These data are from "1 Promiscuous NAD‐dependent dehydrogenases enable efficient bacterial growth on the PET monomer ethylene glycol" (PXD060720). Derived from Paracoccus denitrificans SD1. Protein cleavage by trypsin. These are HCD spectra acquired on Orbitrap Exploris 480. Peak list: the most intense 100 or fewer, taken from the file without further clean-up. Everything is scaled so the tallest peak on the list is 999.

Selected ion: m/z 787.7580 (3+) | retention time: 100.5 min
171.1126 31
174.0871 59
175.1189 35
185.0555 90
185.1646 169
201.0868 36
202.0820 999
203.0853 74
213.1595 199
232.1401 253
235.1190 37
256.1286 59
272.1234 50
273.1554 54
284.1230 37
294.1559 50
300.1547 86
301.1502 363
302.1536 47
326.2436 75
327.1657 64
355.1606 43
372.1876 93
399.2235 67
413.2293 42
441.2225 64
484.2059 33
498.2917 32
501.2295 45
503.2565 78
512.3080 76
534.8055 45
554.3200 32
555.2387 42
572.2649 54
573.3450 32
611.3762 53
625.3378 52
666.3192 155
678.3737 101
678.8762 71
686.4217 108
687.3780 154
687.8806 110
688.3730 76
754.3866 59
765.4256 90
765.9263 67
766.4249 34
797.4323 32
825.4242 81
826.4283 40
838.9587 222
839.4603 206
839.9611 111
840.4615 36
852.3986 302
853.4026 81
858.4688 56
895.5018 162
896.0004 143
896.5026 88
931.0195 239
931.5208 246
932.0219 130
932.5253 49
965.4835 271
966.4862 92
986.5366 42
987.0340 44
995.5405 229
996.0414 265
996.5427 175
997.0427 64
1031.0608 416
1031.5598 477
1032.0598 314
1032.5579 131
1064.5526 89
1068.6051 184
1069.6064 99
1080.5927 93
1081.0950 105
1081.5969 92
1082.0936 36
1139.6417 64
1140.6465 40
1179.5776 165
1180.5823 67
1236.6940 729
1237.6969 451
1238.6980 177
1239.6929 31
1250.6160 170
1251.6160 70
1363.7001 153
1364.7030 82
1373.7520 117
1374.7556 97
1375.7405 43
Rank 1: SNVAEAIFGVHPAPIGDILIDGR [99%]
Elemental formula: C106H169N29O32 | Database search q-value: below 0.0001 | Source protein: Ribose/galactose/methyl galactoside import ATP-binding protein (Pden_1683, A1B2N6) | Position in protein: 302-324 | Organism: Paracoccus denitrificans | Residues the ladder does not order: S1-N2, G9-V10, P14-I15, G16-D17
Fragment matches:
175.12  y1
232.14  y2
174.09  y3^2+
686.42  y6
858.47  y8
1068.61  y10
534.81  y10^2+
1139.64  y11
1236.69  y12
1373.75  y13
687.38  y13^2+
765.43  y15^2+
838.96  y16^2+
895.50  y17^2+
931.02  y18^2+
995.54  y19^2+
1031.06  y20^2+
1080.59  y21^2+
202.08  b2
301.15  b3
372.19  b4
501.23  b5
572.26  b6
678.37  y13-H2O^2+
986.54  y19-H2O^2+
185.06  b2-NH3
284.12  b3-NH3
355.16  b4-NH3
484.21  b5-NH3
555.24  b6-NH3
273.16  a3
171.11  int VA
201.09  int AE
235.12  int HP
272.12  int AEA
294.16  int GVH
300.15  int VAE
399.22  int IGDI
441.22  int FGVH
203.09  b2 isotope
302.15  b3 isotope
678.88  y13-H2O^2+ isotope
687.88  y13^2+ isotope
765.93  y15^2+ isotope
766.42  y15^2+ 2nd isotope
839.46  y16^2+ isotope
839.96  y16^2+ 2nd isotope
840.46  y16^2+ 3rd isotope
896.00  y17^2+ isotope
896.50  y17^2+ 2nd isotope
931.52  y18^2+ isotope
932.02  y18^2+ 2nd isotope
932.53  y18^2+ 3rd isotope
987.03  y19-H2O^2+ isotope
996.04  y19^2+ isotope
996.54  y19^2+ 2nd isotope
997.04  y19^2+ 3rd isotope
1031.56  y20^2+ isotope
1032.06  y20^2+ 2nd isotope
1032.56  y20^2+ 3rd isotope
1069.61  y10 isotope
1081.10  y21^2+ isotope
1081.60  y21^2+ 2nd isotope
1082.09  y21^2+ 3rd isotope
1140.65  y11 isotope
1237.70  y12 isotope
1238.70  y12 2nd isotope
1239.69  y12 3rd isotope
1374.76  y13 isotope
Likely interfering peptide: LVLADVLWYAQER/2 at m/z 788.43, with b2 213.16, b3 326.24, y4 503.26, b5 512.31, b6 611.38, y5 666.32, y6 852.40, y7 965.48, y8 1064.55, y9 1179.58, y10 1250.62, y11 1363.70